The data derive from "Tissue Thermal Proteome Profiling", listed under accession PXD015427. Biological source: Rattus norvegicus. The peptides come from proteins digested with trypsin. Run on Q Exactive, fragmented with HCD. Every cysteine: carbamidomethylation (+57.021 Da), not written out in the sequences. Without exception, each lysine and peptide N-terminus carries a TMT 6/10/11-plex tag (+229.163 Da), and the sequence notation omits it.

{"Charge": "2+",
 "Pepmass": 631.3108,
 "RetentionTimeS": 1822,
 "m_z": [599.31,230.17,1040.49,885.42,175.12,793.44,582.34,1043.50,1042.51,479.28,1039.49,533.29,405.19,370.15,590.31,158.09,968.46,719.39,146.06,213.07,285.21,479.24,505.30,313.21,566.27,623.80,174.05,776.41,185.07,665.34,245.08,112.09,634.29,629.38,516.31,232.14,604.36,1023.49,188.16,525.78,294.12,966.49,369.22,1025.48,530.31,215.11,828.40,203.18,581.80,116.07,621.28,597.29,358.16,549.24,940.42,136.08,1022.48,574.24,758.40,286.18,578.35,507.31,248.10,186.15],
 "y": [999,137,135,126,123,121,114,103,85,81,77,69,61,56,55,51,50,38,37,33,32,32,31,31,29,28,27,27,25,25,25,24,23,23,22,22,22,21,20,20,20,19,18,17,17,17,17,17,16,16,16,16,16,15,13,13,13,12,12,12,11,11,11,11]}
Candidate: M(ox)GYVSGW(kyn)GR - 0.90
Modified residues: oxidation on M1 and oxidation to kynurenine on W7 | Formula: C52[13C]4H85N14[15N]O16S | Mass error: -4.2 ppm | Matched intensity: 54% | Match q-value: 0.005 | Source protein: Haptoglobin (Hp, P06866) | Position in protein: 219-227 | Stretches of unproven order: G6-W7
Annotated peaks: {"immonium R-NH3": 112.09, "immonium Y": 136.08, "y1-NH3": 158.09, "y1": 175.12, "y2-NH3": 215.11, "tag ion": 230.17, "y2": 232.14, "y3-NH3": 405.19, "y4": 479.24, "b3-CH4SO": 533.29, "y5-NH3": 549.24, "y5": 566.27, "b3": 597.29, "precursor-CH4SO(2+)": 599.31, "y6": 665.34, "b5-CH4SO": 719.39, "b6-CH4SO": 776.41, "y7": 828.40, "y8": 885.42, "b7-CH4SO": 966.49}